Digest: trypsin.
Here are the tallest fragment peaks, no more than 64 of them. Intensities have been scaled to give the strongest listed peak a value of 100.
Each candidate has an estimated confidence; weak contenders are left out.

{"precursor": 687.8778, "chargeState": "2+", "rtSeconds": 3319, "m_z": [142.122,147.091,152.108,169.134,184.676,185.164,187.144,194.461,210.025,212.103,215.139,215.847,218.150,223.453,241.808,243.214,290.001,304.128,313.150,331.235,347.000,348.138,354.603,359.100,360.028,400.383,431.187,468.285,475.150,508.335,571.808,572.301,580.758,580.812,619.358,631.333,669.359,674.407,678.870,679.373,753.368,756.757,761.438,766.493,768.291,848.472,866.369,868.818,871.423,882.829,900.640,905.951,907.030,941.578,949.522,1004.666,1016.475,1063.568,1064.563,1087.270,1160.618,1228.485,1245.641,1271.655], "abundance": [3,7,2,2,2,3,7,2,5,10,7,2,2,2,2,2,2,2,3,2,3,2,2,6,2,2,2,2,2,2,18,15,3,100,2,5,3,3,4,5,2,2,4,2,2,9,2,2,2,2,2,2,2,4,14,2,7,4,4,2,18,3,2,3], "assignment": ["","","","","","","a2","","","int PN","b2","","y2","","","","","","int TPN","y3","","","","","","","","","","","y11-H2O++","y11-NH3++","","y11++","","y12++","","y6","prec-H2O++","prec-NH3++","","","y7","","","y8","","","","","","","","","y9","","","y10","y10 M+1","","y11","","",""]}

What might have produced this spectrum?
* LTPNTSSITELAK (confidence 99%)

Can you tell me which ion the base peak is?
The peak at m/z 580.812 comes from y11++, that is, the last 11 residues (PNTSSITELAK), charge 2+.

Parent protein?
Dihydroorotate dehydrogenase (pyrD, A0A916KN26), residues 173 to 185.

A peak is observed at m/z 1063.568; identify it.
The peak at m/z 1063.568 is y10: the last 10 residues (NTSSITELAK), charge 1+.